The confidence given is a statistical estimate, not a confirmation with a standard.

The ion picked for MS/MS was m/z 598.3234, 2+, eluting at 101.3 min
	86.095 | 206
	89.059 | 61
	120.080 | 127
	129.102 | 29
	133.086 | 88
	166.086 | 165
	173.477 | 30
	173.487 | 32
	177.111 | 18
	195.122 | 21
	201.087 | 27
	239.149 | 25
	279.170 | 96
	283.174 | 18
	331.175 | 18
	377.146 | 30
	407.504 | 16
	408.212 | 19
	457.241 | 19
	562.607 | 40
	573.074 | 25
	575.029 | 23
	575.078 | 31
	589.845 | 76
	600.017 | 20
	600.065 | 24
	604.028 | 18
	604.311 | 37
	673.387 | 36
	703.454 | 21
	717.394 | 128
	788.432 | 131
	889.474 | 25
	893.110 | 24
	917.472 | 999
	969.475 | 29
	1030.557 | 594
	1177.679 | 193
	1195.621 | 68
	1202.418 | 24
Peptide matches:
1. KVNDFLAEIF [0.99]
PTMs: none
Chemical formula: C57H86N12O16
From protein: Cytoskeleton-associated protein 5 (CKAP5, Q14008)
Observed mass: 1194.632 Da
Order not shown by the fragments: K1-D4
Peak assignments:
- b8+, 917.472
- b9+, 1030.557
- imm. L/I, 86.095
- y1+, 166.086
- b7+, 788.432
- b6+, 717.394
- imm. F, 120.080
- y2+, 279.170
- b5+, 604.311
- int NDF, 377.146
- int AE, 201.087
- a8+, 889.474
- b4+, 457.241
- y3+, 408.212

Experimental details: Organism(s): Homo sapiens. Protease: none. MS used: Orbitrap Fusion.